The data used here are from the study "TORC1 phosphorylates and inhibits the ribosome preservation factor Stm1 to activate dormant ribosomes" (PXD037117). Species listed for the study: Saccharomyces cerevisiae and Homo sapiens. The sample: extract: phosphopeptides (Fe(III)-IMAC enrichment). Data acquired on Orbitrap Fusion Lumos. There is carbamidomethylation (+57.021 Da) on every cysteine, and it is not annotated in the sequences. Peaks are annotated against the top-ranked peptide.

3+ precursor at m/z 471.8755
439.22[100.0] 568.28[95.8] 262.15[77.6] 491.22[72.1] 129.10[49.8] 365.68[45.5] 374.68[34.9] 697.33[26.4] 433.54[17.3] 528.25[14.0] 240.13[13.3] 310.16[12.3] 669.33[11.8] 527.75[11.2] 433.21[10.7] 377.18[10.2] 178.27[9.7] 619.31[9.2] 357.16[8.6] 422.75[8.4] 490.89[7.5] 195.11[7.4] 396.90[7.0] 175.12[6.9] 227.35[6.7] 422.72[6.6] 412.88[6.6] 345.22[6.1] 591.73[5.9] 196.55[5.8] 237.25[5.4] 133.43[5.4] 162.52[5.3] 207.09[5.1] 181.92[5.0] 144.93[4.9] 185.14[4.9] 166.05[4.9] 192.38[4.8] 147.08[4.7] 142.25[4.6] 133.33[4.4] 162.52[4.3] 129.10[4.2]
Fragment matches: [(175.12, "y(1)"), (262.15, "y(2)"), (377.18, "y(3)"), (491.22, "y(4)"), (619.31, "y(5)"), (310.16, "y(5)++"), (374.68, "y(6)++"), (365.68, "y(6)-H2O++"), (568.28, "b(5)-H3PO4"), (697.33, "b(6)-H3PO4"), (527.75, "b(9)-H3PO4++"), (439.22, "precursor-H3PO4+++"), (528.25, "b(9)-H3PO4++ iso1")]
Suggested sequence: RNLS(ph)DEKNDSR - confident
Modified residues: phosphorylation on S4
Calculated monoisotopic mass: 1412.6045 Da
Precursor mass error: +0.1 ppm
Observed mass: 1412.605 Da
Stretches of unproven order: R1-D5